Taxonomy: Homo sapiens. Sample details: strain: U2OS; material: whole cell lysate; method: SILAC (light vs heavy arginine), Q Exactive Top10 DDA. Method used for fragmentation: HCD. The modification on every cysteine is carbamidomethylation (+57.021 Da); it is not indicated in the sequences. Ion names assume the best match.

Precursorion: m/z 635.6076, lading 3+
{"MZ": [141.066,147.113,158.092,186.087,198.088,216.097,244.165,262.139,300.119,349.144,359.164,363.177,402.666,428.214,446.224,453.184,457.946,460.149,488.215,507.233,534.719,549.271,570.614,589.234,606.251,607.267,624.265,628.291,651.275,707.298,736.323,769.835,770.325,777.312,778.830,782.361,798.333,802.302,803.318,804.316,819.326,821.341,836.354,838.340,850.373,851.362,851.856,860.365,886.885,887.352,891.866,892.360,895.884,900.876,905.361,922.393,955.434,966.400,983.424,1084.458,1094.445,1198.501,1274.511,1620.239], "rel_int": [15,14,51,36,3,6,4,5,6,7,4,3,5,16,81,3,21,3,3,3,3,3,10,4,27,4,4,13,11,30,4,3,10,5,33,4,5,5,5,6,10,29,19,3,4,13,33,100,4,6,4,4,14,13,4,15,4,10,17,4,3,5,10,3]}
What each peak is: 147.113 = y1, 262.139 = y2, 446.224 = y4, 606.251 = y5, 821.341 = y7, 922.393 = y8, 860.365 = y14^2+, 895.884 = y15^2+, 186.087 = b2, 349.144 = b3, 707.298 = b6, 836.354 = b7, 983.424 = b8, 1084.458 = b9, 1198.501 = b10, 778.830 = b13^2+, 428.214 = y4-18, 589.234 = y5-17, 804.316 = y7-17, 402.666 = y7-17^2+, 905.361 = y8-17, 453.184 = y8-17^2+, 851.362 = y14-18^2+, 851.856 = y14-17^2+, 886.885 = y15-18^2+, 819.326 = b7-17, 966.400 = b8-17, 770.325 = b13-17^2+, 158.092 = a2, 198.088 = int(TN-18), 216.097 = int(TN), 300.119 = int(PSD), 359.164 = int(SRD), 460.149 = int(CPSD)
Likeliest peptide: NAYSRDEFTNTCPSDK - high
Molecular formula: C78H117N23O31S | Precursor mass error: +0.2 ppm | Explained intensity: 77% | Measured neutral mass: 1903.801 Da | Residues the ladder does not order: S4-D6